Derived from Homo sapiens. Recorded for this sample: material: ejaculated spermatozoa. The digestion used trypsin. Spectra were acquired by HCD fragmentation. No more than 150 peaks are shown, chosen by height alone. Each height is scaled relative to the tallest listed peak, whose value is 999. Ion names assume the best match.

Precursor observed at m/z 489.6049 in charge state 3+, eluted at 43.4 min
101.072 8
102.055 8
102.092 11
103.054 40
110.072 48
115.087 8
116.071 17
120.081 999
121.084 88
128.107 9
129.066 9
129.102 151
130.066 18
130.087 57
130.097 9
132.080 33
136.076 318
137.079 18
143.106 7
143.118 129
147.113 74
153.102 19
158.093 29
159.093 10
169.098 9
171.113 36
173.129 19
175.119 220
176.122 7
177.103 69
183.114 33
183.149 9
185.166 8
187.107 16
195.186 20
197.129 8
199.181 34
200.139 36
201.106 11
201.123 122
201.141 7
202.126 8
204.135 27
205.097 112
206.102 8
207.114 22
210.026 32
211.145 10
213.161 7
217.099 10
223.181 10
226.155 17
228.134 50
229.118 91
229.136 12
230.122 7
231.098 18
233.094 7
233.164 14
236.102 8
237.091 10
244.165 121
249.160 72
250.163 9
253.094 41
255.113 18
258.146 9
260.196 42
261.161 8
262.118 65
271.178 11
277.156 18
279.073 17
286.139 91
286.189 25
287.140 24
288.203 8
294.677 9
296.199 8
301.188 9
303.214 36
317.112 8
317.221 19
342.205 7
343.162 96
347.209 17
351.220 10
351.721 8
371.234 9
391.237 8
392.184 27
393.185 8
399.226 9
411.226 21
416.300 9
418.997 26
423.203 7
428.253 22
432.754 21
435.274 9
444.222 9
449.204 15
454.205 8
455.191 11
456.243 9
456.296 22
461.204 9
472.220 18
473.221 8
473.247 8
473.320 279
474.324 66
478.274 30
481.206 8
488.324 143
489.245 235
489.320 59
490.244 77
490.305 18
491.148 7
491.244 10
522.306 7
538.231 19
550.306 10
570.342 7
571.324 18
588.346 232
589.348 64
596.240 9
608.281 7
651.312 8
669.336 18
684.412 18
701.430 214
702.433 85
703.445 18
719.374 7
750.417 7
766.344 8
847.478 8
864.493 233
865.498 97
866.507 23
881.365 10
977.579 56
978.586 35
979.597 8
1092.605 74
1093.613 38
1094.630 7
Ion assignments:
175.119: y1
303.214: y2
416.300: y3
473.320: y4
588.346: y5
294.677: y5++
701.430: y6
351.220: y6++
864.493: y7
432.754: y7++
977.579: y8
1092.605: y9
205.097: b2
262.118: b3
158.093: y1-NH3
286.189: y2-NH3
200.139: y3-NH3++
456.296: y4-NH3
571.324: y5-NH3
472.220: b5-H2O
177.103: a2
143.118: internal GI-CO
171.113: internal GI
201.123: internal ID-CO
228.134: internal GGI
229.118: internal ID
249.160: internal LY-CO
277.156: internal LY
286.139: internal GID
342.205: internal IDL
343.162: internal GGID
392.184: internal DLY
399.226: internal GIDL
449.204: internal YIN[+0.9840]G
120.081: imm(F)
136.076: imm(Y)
121.084: imm(F) M+1
137.079: imm(Y) M+1
176.122: y1 M+1
202.126: internal ID-CO M+1
206.102: b2 M+1
229.136: internal GGI M+1
230.122: internal ID M+1
250.163: internal LY-CO M+1
287.140: internal GID M+1
351.721: y6++ M+1
393.185: internal DLY M+1
473.221: b5-H2O M+1
474.324: y4 M+1
589.348: y5 M+1
702.433: y6 M+1
865.498: y7 M+1
866.507: y7 M+2
978.586: y8 M+1
979.597: y8 M+2
1093.613: y9 M+1
Proposed sequence: FGGIDLYIN[+0.9840]GIKR, secure
Mass error: -0.0 ppm
Share of listed intensity explained: 68%
Protein: EF-hand calcium-binding domain-containing protein 6 (EFCAB6, Q5THR3)
Position in protein: 135-147
Organism: Homo sapiens